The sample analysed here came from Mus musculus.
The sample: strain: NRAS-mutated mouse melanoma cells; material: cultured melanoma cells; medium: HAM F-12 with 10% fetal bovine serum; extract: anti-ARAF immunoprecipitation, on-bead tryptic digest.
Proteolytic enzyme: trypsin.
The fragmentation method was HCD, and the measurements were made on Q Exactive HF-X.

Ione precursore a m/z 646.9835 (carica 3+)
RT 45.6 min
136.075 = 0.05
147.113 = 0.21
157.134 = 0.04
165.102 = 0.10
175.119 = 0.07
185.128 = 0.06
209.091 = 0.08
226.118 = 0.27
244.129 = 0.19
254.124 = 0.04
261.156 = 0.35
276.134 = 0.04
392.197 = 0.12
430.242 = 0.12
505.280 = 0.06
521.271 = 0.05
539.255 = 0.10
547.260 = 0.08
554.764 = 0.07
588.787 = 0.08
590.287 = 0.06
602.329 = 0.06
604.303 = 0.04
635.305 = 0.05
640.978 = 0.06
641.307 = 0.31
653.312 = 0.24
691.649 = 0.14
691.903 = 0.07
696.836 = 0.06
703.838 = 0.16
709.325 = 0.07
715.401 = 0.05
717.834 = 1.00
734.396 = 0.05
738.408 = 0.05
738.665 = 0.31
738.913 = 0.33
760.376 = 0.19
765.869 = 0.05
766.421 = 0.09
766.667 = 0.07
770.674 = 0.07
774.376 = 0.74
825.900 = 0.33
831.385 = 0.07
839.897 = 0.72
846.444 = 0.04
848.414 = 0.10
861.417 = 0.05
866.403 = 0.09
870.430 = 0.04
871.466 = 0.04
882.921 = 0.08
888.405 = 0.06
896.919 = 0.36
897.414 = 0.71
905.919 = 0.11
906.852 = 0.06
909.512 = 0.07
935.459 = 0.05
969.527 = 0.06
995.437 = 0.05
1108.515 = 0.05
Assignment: NRFEGTRSEVEELMNK, 99%
PTMs: none; Molecular formula: C80H131N25O29S; Theoretical neutral mass: 1937.9265 Da; Precursor mass error: +1.1 ppm; Intensity explained: 62%; Backbone bonds with an ion: 8 of 15; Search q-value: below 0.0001; Protein match: Rho GTPase-activating protein 10 (Arhgap10, Q6Y5D8); Position in protein: 237-252; Protein's organism: Mus musculus; Stretches of unproven order: N1-E4, G5-E9
Matched peaks: b12++ = 717.834; b13++ = 774.376; b14++ = 839.897; b15++ isotope = 897.414; b15++ = 896.919; y2 = 261.156; y14-H2O++ = 825.900; prec-NH3+++ = 641.307; b11++ = 653.312; y1 = 147.113; y2-NH3 = 244.129; y3 = 392.197; b9++ = 539.255; b10++ = 588.787; b4 = 547.260; b12-NH3++ = 709.325; b14-NH3++ = 831.385; b15-NH3++ = 888.405; prec-H2O+++ = 640.978; y4 = 505.280; y12++ = 696.836; b13-NH3++ = 765.869; b2-NH3 = 254.124